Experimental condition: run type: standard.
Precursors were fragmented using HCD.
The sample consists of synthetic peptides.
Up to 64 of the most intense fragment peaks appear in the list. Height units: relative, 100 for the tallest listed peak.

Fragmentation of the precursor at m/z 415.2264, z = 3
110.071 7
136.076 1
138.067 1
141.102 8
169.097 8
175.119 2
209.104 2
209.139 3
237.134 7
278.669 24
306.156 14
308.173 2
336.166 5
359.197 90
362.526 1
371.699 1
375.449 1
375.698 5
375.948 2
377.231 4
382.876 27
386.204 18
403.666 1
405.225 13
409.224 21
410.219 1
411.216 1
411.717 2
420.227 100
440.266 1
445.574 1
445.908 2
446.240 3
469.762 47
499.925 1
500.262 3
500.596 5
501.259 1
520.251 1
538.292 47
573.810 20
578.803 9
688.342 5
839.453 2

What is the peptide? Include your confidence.
PAHVPGEAGPRR
Conf.: 0.99
Not ruled out: nothing close

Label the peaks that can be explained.
110.071 -> H immonium, 141.102 -> a2, 169.097 -> b2, 175.119 -> y1, 209.104 -> internal AH, 209.139 -> internal HV-CO, 237.134 -> internal HV, 278.669 -> y5++, 306.156 -> b3, 308.173 -> internal AHV, 359.197 -> y10+++, 371.699 -> y7++, 377.231 -> a4, 382.876 -> y11+++, 405.225 -> b4, 409.224 -> precursor-H2O+++, 411.717 -> y8-NH3++, 420.227 -> y8++, 469.762 -> y9++, 538.292 -> y10++, 573.810 -> y11++, 688.342 -> b7, 839.453 -> y8